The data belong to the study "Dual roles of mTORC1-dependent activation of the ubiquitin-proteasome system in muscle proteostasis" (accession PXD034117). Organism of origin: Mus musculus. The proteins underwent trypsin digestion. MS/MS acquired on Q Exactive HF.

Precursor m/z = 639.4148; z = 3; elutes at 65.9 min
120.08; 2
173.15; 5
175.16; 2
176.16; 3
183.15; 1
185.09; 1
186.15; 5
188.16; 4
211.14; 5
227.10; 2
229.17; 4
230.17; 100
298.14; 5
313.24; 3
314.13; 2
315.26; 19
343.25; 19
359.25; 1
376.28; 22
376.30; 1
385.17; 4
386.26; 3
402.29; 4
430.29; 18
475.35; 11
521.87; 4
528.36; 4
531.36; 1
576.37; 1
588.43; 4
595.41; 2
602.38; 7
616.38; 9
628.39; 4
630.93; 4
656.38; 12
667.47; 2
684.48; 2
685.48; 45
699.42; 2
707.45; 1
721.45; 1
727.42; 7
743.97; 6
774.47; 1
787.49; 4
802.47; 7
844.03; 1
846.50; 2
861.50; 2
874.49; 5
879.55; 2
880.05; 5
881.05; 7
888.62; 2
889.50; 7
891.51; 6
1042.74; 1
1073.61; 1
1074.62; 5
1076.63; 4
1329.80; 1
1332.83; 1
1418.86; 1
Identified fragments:
ion	m/z
y1 +K(+229.16)	376.28
y2 +V	475.35
y3 +L	588.43
y4 +P	685.48
y5 +K(+229.16)	1042.74
y5++	521.87
y6++ +F	595.41
y7++ +A	630.93
y9++ +PE	743.97
y10++ +S	787.49
b1 +(+229.16)-I	343.25
b2 +S	430.29
b4 +PE	656.38
b5 +A	727.42
b6 +F	874.49
b7++ +K(+229.16)	616.38
b9++ +PL	721.45
y1-NH3	359.25
y4-H2O	667.47
a1	315.26
a2	402.29
a4	628.39
a5	699.42
a6	846.50
int PL-CO	183.15
int SP	185.09
int PL	211.14
int PE	227.10
int PEA	298.14
int SPE	314.13
int SPEA	385.17
int AFK(+229.16)	576.37
int PEAFK(+229.16)	802.47
imm F	120.08
tag ion	230.17
Likeliest peptide: (+229.16)-ISPEAFK(+229.16)PLVK(+229.16) 99%
Theoretical neutral mass: 1915.2115 Da; Mass error: +5.8 ppm; Intensity explained: 78%; Bonds covered: 9 of 10; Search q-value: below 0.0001; Protein: Decorin (Dcn, P28654); Position in protein: 115-125; Species: Mus musculus